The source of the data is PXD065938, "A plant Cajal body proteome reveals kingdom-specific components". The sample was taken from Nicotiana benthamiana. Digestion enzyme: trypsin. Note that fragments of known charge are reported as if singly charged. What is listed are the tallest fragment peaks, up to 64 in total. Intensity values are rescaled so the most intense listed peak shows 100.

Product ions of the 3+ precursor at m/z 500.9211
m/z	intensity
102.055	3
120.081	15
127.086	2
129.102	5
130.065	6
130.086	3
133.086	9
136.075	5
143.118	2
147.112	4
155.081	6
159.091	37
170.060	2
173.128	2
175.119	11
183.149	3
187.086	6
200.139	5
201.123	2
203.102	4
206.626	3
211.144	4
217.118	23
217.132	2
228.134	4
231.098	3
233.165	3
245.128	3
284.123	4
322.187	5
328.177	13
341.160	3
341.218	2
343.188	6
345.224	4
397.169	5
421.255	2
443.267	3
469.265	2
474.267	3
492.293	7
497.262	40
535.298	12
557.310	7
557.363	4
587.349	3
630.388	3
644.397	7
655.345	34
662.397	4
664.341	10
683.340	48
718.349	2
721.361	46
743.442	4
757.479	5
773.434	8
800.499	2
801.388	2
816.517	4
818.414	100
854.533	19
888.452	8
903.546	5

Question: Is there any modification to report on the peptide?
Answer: No, none to report.

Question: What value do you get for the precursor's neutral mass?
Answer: The neutral mass is 1499.741 Da, from (m/z − 1.00728) × 3.

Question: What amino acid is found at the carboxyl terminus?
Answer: Arginine (R)

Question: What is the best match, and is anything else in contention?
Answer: RWPGWPGENVFR
Confidence: 99%

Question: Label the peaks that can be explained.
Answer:
Imm-E: 102.055
Imm-F: 120.081
internal-PG-28: 127.086
internal-PG: 155.081
Imm-W: 159.091
y1: 175.119
internal-PGE: 284.123
y2: 322.187
internal-WPG: 341.160
b2: 343.188
y3: 421.255
a4: 469.265
b4: 497.262
y4: 535.298
a5: 655.345
y5: 664.341
b5: 683.340
y6: 721.361
y7-17: 801.388
y7: 818.414

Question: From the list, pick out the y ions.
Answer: y1, y2, y3, y4, y5, y6 and y7.

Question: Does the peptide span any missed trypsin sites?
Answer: 1 left uncut: after R1.